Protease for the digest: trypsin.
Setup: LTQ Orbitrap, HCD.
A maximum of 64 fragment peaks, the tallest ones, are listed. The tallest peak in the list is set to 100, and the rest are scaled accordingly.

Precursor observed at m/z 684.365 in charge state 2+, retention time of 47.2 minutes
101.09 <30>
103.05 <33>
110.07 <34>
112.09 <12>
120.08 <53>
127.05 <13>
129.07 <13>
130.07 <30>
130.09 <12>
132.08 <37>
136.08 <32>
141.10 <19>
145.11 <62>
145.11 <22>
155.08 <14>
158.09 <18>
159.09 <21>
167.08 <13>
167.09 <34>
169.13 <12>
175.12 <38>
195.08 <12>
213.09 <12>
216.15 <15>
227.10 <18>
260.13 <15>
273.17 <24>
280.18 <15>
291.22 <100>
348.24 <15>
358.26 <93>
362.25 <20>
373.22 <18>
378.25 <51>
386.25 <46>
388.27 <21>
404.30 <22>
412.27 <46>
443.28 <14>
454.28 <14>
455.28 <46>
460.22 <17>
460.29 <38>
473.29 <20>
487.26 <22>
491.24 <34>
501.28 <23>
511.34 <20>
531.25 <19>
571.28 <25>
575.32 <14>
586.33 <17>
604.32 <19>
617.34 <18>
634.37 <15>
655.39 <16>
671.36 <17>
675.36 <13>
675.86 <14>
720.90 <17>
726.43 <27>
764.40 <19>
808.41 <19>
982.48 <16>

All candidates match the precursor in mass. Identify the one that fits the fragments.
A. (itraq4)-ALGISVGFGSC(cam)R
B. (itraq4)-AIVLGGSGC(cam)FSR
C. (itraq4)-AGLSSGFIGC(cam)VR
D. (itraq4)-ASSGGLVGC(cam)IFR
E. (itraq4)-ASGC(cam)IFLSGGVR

It is C, (itraq4)-AGLSSGFIGC(cam)VR. Matching the b and y ions to the spectrum gives 4 for A, 2 for B, 11 for C, 3 for D and 2 for E.

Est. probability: 99%
Explained peaks:
* 358.26 = a3
* 145.11 = cleaved tag
* 120.08 = imm F
* 455.28 = b4-H2O
* 386.25 = b3
* 175.12 = y1
* 491.24 = y4
* 273.17 = b2
* 473.29 = b4
* 604.32 = y5
* 808.41 = y7
* 764.40 = b7
* 158.09 = y1-NH3
* 617.34 = b6
* 982.48 = y9
* 216.15 = b1
* 675.86 = precursor-NH3 2+
* 675.36 = precursor-H2O 2+
* 112.09 = imm R-NH3